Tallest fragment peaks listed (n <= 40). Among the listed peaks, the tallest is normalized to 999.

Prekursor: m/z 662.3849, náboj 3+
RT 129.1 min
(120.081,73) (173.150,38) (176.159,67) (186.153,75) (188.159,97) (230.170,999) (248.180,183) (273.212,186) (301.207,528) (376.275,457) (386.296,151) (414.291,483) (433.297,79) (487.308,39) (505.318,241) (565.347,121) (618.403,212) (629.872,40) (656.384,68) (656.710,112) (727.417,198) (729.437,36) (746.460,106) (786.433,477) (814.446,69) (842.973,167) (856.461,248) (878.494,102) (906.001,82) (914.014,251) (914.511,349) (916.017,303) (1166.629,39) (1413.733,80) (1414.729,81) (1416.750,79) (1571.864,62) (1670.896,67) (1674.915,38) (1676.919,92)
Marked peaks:
ion	m/z
tag ion	230.170
a1	273.212
b1	301.207
y1	376.275
a2	386.296
b2	414.291
y2-H2O	487.308
y2	505.318
y7^2	565.347
y3	618.403
y8^2	629.872
parent-H2O^3	656.384
parent-NH3^3	656.710
b5	727.417
y4-NH3	729.437
y4	746.460
y11^2	786.433
y12^2	842.973
b6	856.461
y11	1571.864
Peptide matches:
- [+229.1629]-ALPSEELNRQLEK[+229.1629] [0.99]
Formula: C81[13C]8H151N21[15N]2O27 | Calculated mass: 1984.1359 Da | Matched intensity: 69% | Source protein: Eukaryotic translation initiation factor 4 gamma 1 (EIF4G1, Q04637) | Protein positions: 1437-1449 | Organism: Homo sapiens

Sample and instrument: Organism(s): Homo sapiens. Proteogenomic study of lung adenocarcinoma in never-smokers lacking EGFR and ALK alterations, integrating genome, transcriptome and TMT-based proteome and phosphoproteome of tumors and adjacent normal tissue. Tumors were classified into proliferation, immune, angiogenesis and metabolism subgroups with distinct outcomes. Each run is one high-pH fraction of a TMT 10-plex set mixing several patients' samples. The sample: material: lung tissue; clinical group: never-smoker lung adenocarcinoma without EGFR or ALK alteration; extract: tryptic peptides, high-pH reversed-phase fraction, global proteome; fraction: 16. Protease for the digest: trypsin. The instrument in this experiment was Q Exactive; ions were fragmented by HCD.